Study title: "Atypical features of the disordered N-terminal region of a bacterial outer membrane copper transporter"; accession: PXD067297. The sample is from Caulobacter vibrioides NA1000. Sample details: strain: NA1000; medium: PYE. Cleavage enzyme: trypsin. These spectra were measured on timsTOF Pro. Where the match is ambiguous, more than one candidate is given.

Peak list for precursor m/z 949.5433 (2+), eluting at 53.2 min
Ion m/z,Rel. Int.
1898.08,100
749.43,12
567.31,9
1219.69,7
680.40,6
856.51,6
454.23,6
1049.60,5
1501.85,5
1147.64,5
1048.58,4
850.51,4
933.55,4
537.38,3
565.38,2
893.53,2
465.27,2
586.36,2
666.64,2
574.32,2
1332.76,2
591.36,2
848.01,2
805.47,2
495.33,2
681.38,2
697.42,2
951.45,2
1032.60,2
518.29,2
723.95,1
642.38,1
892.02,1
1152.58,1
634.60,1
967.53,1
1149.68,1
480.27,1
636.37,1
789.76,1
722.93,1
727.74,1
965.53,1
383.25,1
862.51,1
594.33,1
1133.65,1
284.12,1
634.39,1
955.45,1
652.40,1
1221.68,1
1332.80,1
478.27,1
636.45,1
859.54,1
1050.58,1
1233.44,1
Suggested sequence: DAPIGLIAVDALYSPVKR, 99%
Modified residues: none; Formula: C87H144N22O25; Theoretical neutral mass: 1897.0673 Da; Error: +2.5 ppm; Intensity explained: 73%; Bonds covered: 13 of 17; Protein match: DNA-directed RNA polymerase subunit alpha (rpoA, B8H4F8); Position in protein: 164-181; Cleavage: one end was not made by the enzyme; Residues the ladder does not order: S14-R18
Peak annotations: 284.12 is b3 | 454.23 is b5 | 567.31 is b6 | 574.32 is y10^2+ | 586.36 is y5 | 652.40 is a7 | 680.40 is b7 | 722.93 is y13^2+ | 749.43 is y6 | 848.01 is y16-17^2+ | 850.51 is b9 | 856.51 is y16^2+ | 862.51 is y7 | 892.02 is y17^2+ | 933.55 is y8 | 965.53 is b10 | 1048.58 is y9 | 1147.64 is y10 | 1501.85 is y14 | 1898.08 is p